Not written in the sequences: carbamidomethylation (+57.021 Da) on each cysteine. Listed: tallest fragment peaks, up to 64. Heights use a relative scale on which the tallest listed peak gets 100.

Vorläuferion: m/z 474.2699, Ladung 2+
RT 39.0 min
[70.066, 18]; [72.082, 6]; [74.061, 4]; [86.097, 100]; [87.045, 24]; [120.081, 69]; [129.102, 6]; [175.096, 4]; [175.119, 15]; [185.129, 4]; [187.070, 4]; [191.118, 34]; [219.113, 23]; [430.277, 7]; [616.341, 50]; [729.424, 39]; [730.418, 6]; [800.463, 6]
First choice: FAIGEALAR, secure
PTMs: none | Share of listed intensity explained: 84% | Cleavages seen: 5 of 8 | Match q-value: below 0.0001 | Source protein: Signal peptide peptidase A (sppA, A0A0H3C8B4) | Protein's organism: Caulobacter vibrioides | Measured neutral mass: 946.525 Da | Stretches of unproven order: G4-E5, A6-A8
Peak labels: 175.119 -> y1 | 430.277 -> y4 | 616.341 -> y6 | 729.424 -> y7 | 800.463 -> y8 | 219.113 -> b2 | 191.118 -> a2 | 185.129 -> int AI | 187.070 -> int GE | 86.097 -> immonium L/I | 120.081 -> immonium F

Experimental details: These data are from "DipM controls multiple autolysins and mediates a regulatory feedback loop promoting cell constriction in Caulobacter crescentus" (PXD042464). Sampled organism(s): Caulobacter vibrioides. Experimental condition: strain: NA1000 derivative; material: cells; extract: anti-FLAG co-immunoprecipitation after formaldehyde crosslinking. Protease: trypsin. Fragmentation by HCD; spectra measured on Q Exactive Plus.